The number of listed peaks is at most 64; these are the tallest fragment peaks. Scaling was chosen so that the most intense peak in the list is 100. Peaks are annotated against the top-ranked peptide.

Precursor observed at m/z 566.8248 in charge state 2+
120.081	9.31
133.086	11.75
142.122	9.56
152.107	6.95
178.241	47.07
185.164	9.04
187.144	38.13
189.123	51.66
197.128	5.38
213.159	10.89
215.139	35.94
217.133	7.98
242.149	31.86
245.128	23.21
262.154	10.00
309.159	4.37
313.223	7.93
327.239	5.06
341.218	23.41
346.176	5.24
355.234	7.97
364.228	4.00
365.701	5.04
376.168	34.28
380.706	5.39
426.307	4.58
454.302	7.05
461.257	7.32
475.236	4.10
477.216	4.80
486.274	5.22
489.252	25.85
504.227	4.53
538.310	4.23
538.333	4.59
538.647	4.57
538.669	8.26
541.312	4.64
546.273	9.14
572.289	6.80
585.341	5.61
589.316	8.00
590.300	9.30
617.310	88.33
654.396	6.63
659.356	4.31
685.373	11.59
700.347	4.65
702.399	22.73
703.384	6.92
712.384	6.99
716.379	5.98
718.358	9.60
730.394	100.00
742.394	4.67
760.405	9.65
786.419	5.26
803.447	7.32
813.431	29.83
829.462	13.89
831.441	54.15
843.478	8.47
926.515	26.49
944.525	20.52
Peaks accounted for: 120.08 = Imm-F, 187.14 = a2, 189.12 = y2, 197.13 = b2-H2O, 215.14 = b2, 242.15 = int. LGA, 341.22 = int. GALV, 346.18 = int. TPF, 355.23 = y4-H2O, 376.17 = int. PFM, 477.22 = int. TPFM, 489.25 = int. PFML, 546.27 = int. PFMLG, 572.29 = b5-H2O, 590.30 = b5, 617.31 = int. PFMLGA, 685.37 = b6-H2O, 703.38 = b6, 742.39 = b7-H2O, 760.41 = b7, 803.45 = a8, 813.43 = b8-H2O, 831.44 = b8, 926.52 = b9-H2O, 944.53 = b9
Candidate sequences:
#1 LTPFMLGALVA, 99%
Mods: none
Formula: C54H89N11O13S
Calculated mass: 1131.6362 Da
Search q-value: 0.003
Protein match: Glucose-6-phosphate isomerase (GPI, P06744)
Position in protein: 482-492
Organism: Homo sapiens
Measured neutral mass: 1131.635 Da
Peptide ends: one end was not made by the enzyme

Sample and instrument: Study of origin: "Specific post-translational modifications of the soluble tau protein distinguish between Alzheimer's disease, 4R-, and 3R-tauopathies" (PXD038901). The sample comes from Homo sapiens. Sample conditions: material: post mortem brain cortex. Protein digestion was performed with trypsin. Acquisition details: instrument Orbitrap Fusion Lumos, fragmentation HCD.